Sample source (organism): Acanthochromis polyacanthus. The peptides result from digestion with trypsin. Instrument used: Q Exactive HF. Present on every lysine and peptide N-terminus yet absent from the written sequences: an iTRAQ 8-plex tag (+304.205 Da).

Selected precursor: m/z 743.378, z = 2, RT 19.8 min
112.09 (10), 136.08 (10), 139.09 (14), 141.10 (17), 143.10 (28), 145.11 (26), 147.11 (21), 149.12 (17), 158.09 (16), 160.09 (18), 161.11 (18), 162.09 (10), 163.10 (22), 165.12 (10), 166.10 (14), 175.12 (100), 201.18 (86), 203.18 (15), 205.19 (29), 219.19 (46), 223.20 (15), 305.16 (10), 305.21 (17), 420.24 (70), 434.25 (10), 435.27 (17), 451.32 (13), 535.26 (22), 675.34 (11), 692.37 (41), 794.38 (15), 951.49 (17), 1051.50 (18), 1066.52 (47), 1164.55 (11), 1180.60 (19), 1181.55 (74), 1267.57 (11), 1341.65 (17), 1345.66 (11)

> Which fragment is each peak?
175.12 is y(1), 435.27 is y(3), 692.37 is y(5), 1066.52 is y(9), 420.24 is b(1), 794.38 is b(5), 158.09 is y(1)-NH3, 305.16 is y(2)-NH3, 675.34 is y(5)-NH3, 112.09 is imm. R-NH3, 305.21 is cleaved tag

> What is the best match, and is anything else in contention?
* DSATDQELFR (0.99)